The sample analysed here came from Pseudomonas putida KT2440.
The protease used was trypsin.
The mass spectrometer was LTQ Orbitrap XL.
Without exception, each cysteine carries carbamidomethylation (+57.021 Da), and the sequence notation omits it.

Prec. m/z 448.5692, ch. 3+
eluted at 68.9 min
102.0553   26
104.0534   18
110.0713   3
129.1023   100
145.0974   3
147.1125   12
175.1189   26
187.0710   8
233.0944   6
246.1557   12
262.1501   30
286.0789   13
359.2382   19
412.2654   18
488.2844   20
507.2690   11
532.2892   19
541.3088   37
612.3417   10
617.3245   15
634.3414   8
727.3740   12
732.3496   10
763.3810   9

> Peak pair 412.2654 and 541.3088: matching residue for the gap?
Difference 129.0434, in line with glutamate (E) (residue mass 129.0426).

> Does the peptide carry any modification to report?
No reportable modification.

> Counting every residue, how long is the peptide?
Peptide length = 12 residues.

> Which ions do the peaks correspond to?
Imm-E	102.0553
y1	175.1189
internal-AD	187.0710
y2	246.1557
b5-H2O^2+	262.1501
y3	359.2382
b4	412.2654
y4	488.2844
b5	541.3088
b6	612.3417
y5	617.3245
b7	727.3740
y6	732.3496

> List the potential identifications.
* RLAAEADEELAR | 99%

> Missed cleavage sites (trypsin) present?
1 missed, following R1.

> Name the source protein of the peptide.
RNA polymerase-associated protein RapA (rapA, Q88NR0), residues 891 to 902.

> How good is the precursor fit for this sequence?
Calculated m/z: 448.5686; error: +1.2 ppm.